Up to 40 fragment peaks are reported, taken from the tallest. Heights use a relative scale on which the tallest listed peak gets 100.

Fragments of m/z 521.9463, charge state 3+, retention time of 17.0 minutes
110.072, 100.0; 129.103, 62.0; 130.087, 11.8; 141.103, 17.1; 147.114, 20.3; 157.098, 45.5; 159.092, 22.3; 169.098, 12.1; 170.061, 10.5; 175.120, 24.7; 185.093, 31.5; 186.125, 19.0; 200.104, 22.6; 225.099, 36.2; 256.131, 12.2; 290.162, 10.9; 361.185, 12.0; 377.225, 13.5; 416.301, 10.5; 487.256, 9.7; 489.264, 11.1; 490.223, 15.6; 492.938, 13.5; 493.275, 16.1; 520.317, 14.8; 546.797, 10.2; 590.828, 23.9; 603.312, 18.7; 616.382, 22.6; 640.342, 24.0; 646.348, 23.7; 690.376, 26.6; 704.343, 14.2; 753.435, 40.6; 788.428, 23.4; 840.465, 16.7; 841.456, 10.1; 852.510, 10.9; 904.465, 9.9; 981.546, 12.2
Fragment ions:
y1 +K	147.114
y3 +LR	416.301
y5 +AE	616.382
y6 +H	753.435
y6(2+)	377.225
y7 +V	852.510
y8 +E	981.546
y10(2+) +AQ	590.828
y12(2+) +AQ	690.376
y13(3+) +P	492.938
b2 +SP	185.093
b3 +A	256.131
y1-H2O	129.103
y1-NH3	130.087
y9-NH3(2+)	546.797
y11-NH3(2+)	646.348
a2	157.098
internal-PA-CO	141.103
internal-PA	169.098
internal-AQ	200.104
imm(H)	110.072
y13(3+) isotope	493.275
Peptide call: SPAQAQEVHAELRK
Confidence in the match: 99%
Chemical formula: C66H110N22O22; Precursor mass error: +0.4 ppm; Bonds covered: 10 of 13; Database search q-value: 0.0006; Measured neutral mass: 1562.817 Da; Cleavage: one end was not made by the enzyme; Residues whose order the peaks leave open: A5-Q6, A10-E11, L12-R13

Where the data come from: Protease: trypsin. The peptide ions were fragmented by HCD.